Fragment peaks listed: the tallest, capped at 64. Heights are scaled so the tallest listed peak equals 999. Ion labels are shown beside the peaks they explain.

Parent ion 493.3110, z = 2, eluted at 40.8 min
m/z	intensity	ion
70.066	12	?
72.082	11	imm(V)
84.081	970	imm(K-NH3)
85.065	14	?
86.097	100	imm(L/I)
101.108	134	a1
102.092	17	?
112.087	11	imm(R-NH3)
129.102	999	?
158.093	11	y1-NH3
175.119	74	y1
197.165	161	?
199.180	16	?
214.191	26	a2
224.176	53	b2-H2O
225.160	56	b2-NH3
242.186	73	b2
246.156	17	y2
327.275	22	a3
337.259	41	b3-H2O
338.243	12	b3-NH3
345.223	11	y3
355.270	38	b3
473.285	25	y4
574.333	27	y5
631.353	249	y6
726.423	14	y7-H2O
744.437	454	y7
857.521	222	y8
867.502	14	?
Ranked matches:
* KLLGTQVAR, 99%
Mods: none
Theoretical neutral mass: 984.6080 Da
Mass error: -0.6 ppm
Share of listed intensity explained: 68%
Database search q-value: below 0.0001
Observed mass: 984.607 Da
Order not shown by the fragments: none

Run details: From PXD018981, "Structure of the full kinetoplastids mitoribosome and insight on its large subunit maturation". The study's record names Leishmania tarentolae and Trypanosoma cruzi cruzi. The enzyme used for digestion was trypsin. The peptides were measured on Q Exactive.